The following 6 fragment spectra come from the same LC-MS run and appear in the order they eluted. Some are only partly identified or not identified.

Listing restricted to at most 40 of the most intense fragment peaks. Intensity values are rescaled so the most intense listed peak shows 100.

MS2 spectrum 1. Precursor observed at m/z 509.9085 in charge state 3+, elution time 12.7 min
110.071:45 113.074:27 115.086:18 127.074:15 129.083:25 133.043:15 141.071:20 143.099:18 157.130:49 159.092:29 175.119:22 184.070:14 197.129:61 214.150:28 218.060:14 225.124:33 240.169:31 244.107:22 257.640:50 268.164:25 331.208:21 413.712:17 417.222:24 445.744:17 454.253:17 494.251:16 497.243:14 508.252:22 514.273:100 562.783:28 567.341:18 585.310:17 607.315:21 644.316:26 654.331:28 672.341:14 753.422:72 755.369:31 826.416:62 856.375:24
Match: QLGC(cam)GWAT(-h2o)SAPGNAR
Posterior probability: 45%
Not ruled out: QLGC(cam)GWATS(-h2o)APGNAR, 45%
These differ only in where the modification sits.
Assigned peaks (best match):
175.119	y1
417.222	y4
514.273	y5
257.640	y5 2+
585.310	y6
672.341	y7
826.416	y9
413.712	y9 2+
856.375	b8
497.243	y5-NH3
654.331	y7-H2O
225.124	b2-NH3
218.060	internal-GC(cam)
244.107	internal-GW
133.043	imm C(cam)
159.092	imm W

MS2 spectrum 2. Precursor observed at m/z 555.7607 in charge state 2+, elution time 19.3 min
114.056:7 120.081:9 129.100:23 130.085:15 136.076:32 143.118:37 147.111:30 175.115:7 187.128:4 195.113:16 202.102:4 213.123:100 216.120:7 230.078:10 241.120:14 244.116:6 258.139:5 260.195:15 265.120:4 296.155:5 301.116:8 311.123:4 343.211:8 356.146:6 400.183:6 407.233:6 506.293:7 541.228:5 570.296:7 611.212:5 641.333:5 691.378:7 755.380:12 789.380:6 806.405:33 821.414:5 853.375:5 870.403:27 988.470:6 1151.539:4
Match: (+26)-DVDNAYM(ox)IK
Posterior probability: 85%
Calculated monoisotopic mass: 1109.5063 Da
Assigned peaks:
147.111	y1
260.195	y2
407.233	y3
570.296	y4
641.333	y5
755.380	y6
870.403	y7
241.120	b2
356.146	b3
541.228	b5
130.085	y1-NH3
691.378	y6-CH4SO
806.405	y7-CH4SO
853.375	y7-NH3
114.056	a1
213.123	a2
230.078	internal-DN
301.116	internal-DNA
400.183	internal-VDNA
136.076	imm Y

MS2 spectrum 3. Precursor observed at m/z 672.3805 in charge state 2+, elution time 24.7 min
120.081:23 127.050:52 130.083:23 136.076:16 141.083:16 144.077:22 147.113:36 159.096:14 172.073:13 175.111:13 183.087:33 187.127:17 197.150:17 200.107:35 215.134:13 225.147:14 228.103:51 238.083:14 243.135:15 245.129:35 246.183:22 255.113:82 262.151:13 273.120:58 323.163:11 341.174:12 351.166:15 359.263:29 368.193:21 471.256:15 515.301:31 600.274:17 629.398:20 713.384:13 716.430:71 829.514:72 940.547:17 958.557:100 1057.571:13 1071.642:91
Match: (cam)-NTLELSNGVIVK
Posterior probability: 85%
Calculated monoisotopic mass: 1342.7456 Da
Assigned peaks:
147.113	y1
246.183	y2
359.263	y3
629.398	y6
716.430	y7
829.514	y8
958.557	y9
1071.642	y10
172.073	b1
273.120	b2
940.547	y9-H2O
368.193	b3-H2O
144.077	a1
243.135	internal-LE

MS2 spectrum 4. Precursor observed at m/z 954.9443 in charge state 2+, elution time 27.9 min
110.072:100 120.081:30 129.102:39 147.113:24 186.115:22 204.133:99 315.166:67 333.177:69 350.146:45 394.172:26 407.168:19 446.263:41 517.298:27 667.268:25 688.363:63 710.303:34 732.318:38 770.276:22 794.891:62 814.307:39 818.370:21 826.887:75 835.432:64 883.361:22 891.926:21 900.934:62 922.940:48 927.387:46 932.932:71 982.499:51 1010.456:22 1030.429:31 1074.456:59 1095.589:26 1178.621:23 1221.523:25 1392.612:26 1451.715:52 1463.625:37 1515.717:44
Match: (+26)-TEHGSEM(ox)LFFGNAIEGK
Posterior probability: 65%
Assigned peaks:
147.113	y1
204.133	y2
333.177	y3
446.263	y4
517.298	y5
688.363	y7
835.432	y8
982.499	y9
1095.589	y10
1515.717	y14
826.887	y15 2+
394.172	b3
667.268	b6
814.307	b7
927.387	b8
1074.456	b9
1221.523	b10
1463.625	b13
732.318	b13 2+
129.102	y1-H2O
315.166	y3-H2O
1178.621	y11-CH4SO
1451.715	y14-CH4SO
794.891	y15-CH4SO 2+
818.370	y15-NH3 2+
1010.456	b9-CH4SO
922.940	p-CH4SO 2+
110.072	imm H
120.081	imm F

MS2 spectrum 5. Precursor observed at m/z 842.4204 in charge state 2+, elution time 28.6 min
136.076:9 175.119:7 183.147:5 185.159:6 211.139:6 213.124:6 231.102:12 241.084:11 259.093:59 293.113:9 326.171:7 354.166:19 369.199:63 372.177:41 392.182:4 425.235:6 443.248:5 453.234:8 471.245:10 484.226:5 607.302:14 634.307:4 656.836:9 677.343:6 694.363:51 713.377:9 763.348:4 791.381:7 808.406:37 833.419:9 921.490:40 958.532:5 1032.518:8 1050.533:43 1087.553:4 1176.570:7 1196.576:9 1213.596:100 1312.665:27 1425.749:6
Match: EELVYELNPLDH(cam)R
Posterior probability: 75%
Assigned peaks:
175.119	y1
369.199	y2
484.226	y3
694.363	y5
808.406	y6
921.490	y7
1050.533	y8
1213.596	y9
607.302	y9 2+
1312.665	y10
656.836	y10 2+
1425.749	y11
713.377	y11 2+
259.093	b2
372.177	b3
471.245	b4
634.307	b5
763.348	b6
677.343	y5-NH3
791.381	y6-NH3
1032.518	y8-H2O
1196.576	y9-NH3
241.084	b2-H2O
354.166	b3-H2O
453.234	b4-H2O
443.248	a4
833.419	p-H2O 2+
293.113	internal-YE
326.171	internal-PLD
392.182	internal-VYE
136.076	imm Y

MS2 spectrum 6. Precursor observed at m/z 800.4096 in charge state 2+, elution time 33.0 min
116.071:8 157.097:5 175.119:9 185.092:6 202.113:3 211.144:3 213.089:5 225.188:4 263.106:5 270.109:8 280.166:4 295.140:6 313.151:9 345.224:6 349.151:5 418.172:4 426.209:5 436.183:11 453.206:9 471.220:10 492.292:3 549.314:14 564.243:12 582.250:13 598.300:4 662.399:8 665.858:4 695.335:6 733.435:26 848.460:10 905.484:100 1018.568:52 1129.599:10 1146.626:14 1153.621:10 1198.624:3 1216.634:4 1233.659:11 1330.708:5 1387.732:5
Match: (+26)-EGGPSQIGDALGFAVR
Posterior probability: 85%
Calculated monoisotopic mass: 1598.8053 Da
Assigned peaks:
175.119	y1
345.224	y3
492.292	y4
549.314	y5
662.399	y6
733.435	y7
848.460	y8
905.484	y9
1018.568	y10
1146.626	y11
1233.659	y12
1330.708	y13
665.858	y13 2+
1387.732	y14
213.089	b2
270.109	b3
582.250	b6
695.335	b7
1129.599	y11-NH3
1216.634	y12-NH3
349.151	b4-H2O
436.183	b5-H2O
564.243	b6-H2O
185.092	a2
295.140	internal-PSQ-H2O
313.151	internal-PSQ

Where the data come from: The biological material was derived from Homo sapiens. Conditions of this sample: material: amniotic fluid. Enzyme: trypsin. The mass spectrometer used for acquisition was Orbitrap Exploris 480.